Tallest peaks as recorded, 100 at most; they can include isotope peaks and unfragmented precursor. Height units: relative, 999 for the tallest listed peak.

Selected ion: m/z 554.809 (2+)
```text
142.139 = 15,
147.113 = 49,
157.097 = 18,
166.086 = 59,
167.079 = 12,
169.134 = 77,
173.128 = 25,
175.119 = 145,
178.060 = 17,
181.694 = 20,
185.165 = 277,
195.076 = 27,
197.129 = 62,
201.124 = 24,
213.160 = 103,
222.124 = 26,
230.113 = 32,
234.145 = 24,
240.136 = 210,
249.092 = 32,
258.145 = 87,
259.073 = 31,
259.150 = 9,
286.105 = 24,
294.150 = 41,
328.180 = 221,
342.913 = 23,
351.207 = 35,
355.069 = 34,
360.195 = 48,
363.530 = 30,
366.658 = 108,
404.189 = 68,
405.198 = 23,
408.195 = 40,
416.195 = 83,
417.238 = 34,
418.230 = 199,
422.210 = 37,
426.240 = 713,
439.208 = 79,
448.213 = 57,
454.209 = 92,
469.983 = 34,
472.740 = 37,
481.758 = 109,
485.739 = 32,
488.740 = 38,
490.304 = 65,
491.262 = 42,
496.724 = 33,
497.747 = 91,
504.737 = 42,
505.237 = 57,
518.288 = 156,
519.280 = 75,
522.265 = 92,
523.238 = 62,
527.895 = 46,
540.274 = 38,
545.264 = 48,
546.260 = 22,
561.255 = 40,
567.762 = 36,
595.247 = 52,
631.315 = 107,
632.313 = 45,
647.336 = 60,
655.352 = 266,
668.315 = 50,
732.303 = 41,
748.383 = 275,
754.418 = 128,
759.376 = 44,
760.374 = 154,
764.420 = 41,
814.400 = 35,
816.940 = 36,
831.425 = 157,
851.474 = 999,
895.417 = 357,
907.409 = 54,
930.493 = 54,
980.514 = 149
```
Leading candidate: KEPVHLTER - 99%
Molecular formula: C48H81N15O15
Assigned peaks: {"851.474": "y7", "426.240": "y7++", "655.352": "y5", "328.180": "y5++", "240.136": "b2-H2O", "518.288": "y4", "980.514": "y8", "175.119": "y1", "754.418": "y6", "481.758": "y8-H2O++", "258.145": "b2", "169.134": "int PV-CO", "197.129": "int PV", "417.238": "y7-H2O++", "259.150": "b2 isotope"}
Apparently also in the isolation window: IVM[+15.9949]TQTPSSK (2+), giving y1 147.113, b2 213.160, y2 234.145, b3 360.195, y4 418.230, y5 519.280, y6 647.336, y7 748.383, y8 895.417

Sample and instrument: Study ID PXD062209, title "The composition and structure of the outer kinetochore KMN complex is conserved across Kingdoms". The sample was prepared from Arabidopsis thaliana. Conditions of this sample: material: cell suspension culture; extract: GSrhino affinity purification, on-bead digest. The digestion used trypsin. The peptides were measured on Q Exactive.